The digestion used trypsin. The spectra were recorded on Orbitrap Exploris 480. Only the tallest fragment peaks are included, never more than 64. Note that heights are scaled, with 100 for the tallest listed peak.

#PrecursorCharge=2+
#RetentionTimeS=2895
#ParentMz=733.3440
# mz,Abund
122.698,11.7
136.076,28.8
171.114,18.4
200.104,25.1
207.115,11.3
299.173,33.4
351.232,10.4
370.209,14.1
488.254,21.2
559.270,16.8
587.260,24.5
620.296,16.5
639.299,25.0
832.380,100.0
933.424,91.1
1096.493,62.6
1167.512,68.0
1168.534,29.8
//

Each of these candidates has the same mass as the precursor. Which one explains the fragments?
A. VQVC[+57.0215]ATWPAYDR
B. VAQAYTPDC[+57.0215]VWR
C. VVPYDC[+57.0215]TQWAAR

Candidate B.

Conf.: confident
Explained peaks: 620.30 is y4, 832.38 is y6, 933.42 is y7, 1096.49 is y8, 1167.51 is y9, 171.11 is b2, 299.17 is b3, 370.21 is b4, 639.30 is y10-H2O 2+, 200.10 is int AQ, 136.08 is immonium Y